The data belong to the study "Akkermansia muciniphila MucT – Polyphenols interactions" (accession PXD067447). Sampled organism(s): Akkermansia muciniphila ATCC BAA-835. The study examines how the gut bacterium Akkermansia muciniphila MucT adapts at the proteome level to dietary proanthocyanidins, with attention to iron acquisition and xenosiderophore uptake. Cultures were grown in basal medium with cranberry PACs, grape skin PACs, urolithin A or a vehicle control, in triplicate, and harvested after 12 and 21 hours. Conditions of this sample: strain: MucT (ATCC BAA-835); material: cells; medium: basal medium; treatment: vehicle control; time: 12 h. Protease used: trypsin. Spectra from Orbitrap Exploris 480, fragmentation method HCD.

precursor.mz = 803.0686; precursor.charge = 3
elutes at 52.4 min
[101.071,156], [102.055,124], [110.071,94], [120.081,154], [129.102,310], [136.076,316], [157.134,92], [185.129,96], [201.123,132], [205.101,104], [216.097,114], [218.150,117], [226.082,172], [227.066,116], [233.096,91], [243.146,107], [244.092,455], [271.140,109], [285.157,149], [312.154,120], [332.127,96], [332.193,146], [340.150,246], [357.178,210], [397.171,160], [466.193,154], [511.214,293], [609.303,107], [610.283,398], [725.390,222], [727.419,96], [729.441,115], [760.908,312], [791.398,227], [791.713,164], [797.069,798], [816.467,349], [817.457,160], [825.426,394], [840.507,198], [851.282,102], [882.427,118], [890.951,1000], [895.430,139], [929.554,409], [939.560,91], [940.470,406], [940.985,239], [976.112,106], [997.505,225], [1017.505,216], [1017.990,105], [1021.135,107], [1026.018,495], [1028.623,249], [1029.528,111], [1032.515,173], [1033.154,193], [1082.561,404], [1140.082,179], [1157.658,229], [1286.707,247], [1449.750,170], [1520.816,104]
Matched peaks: 218.150: y2, 332.193: y3, 729.441: y6, 816.467: y7, 929.554: y8, 1028.623: y9, 1157.658: y10, 1286.707: y11, 725.390: y12^2+, 1520.816: y13, 760.908: y13^2+, 825.426: y14^2+, 890.951: y15^2+, 997.505: y17^2+, 1026.018: y18^2+, 1082.561: y19^2+, 1140.082: y20^2+, 244.092: b2, 357.178: b3, 201.123: y2-NH3, 882.427: y15-NH3^2+, 1017.505: y18-NH3^2+, 226.082: b2-H2O, 227.066: b2-NH3, 340.150: b3-NH3, 397.171: b4-NH3, 511.214: b5-NH3, 609.303: b6-H2O, 610.283: b6-NH3, 101.071: a1, 216.097: a2, 797.069: precursor-H2O^3+, 243.146: internal NK, 271.140: internal GNV, 285.157: internal LGN, 332.127: internal MEA, 102.055: Imm-E, 136.076: Imm-Y
Suggested sequence: QDLGNVMEAYEEVLSRLQNKA
Probability: 0.99
Calculated mass: 2406.1849 Da
Backbone bonds with an ion: 16 of 20
Source protein: Phosphoribosylaminoimidazole-succinocarboxamide synthase (purC, B2UP00)
Position in protein: 216-236
Measured neutral mass: 2406.184 Da
Order taken from the database: N5-V6, R16-Q18, K20-A21